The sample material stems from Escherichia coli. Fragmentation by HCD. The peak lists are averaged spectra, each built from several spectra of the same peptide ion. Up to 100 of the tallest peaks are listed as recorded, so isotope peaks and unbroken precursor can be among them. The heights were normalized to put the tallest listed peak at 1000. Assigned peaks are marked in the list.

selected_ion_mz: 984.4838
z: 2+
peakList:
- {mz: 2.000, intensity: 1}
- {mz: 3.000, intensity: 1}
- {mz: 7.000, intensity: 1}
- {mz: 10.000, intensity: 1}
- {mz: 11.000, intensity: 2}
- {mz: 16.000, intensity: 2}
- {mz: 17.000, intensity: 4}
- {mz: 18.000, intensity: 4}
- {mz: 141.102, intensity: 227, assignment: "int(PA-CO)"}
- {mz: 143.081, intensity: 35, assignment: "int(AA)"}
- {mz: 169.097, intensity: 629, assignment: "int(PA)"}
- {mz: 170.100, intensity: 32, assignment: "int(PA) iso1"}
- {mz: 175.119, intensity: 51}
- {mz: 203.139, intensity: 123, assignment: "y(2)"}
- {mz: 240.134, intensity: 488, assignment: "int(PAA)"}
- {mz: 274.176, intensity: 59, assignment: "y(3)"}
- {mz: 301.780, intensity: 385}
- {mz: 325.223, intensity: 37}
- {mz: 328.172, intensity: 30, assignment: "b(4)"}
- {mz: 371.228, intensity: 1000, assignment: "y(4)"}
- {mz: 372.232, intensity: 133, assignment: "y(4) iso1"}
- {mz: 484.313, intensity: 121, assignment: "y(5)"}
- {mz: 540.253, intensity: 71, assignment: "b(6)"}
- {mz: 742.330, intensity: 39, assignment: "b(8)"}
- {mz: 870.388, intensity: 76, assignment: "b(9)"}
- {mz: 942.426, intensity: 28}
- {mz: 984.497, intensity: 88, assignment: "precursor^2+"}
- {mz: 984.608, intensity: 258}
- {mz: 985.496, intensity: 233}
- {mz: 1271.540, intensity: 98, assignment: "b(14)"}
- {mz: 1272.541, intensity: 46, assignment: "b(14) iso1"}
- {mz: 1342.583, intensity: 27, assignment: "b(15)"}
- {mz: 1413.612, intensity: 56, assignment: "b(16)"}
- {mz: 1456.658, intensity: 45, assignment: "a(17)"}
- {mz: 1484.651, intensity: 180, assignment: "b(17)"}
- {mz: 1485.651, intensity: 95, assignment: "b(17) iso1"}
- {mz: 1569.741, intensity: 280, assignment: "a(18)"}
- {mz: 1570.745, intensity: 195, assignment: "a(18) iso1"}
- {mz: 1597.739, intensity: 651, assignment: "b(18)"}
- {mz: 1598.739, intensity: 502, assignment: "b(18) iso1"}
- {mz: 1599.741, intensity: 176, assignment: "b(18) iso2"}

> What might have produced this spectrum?
GGGRPDMAQAGGTDAAALPAAL
Confidence in the match: 99%

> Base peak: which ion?
m/z 371.228 is identified as y(4), representing the last 4 residues (PAAL), charge 1+.

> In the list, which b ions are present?
b4, b6, b8, b9, b14, b15, b16, b17 and b18.